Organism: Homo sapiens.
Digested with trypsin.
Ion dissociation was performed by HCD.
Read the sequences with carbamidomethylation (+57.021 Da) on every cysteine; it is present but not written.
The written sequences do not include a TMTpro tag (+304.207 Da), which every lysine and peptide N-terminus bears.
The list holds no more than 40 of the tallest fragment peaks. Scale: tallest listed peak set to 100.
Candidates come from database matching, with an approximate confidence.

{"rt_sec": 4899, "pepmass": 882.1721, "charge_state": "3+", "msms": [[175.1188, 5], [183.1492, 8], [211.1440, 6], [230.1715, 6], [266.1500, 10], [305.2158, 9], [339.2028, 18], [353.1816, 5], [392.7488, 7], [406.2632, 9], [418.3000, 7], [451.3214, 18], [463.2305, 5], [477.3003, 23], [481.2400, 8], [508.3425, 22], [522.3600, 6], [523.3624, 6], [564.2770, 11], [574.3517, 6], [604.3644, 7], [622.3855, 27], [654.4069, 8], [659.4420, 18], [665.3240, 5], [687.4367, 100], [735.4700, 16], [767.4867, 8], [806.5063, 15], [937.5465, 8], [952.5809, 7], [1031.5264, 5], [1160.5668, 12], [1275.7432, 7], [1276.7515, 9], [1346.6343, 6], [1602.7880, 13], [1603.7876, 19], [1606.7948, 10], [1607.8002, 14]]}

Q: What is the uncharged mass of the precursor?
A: Result 2643.494 Da; calc: (m/z − 1.00728) × 3.

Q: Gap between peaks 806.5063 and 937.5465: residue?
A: A gap of 131.0402 fits methionine (M), residue mass 131.0405.

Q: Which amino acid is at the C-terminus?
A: Lysine, K.

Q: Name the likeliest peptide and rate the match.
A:
- TAPLPPASQTTPLQMALNGK (confidence 0.99)

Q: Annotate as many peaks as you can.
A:
mz,ion
183.1492,int(PL-CO)
211.1440,int(PL)
266.1500,int(PPA)
305.2158,intact tag
339.2028,int(PLQ)
353.1816,int(PPAS)
406.2632,b1
451.3214,y1
477.3003,b2
481.2400,int(PPASQ)
508.3425,y2
574.3517,b3
622.3855,y3
659.4420,a4
687.4367,b4
735.4700,y4
806.5063,y5
937.5465,y6
952.5809,b7
1275.7432,y9
1276.7515,y9 iso1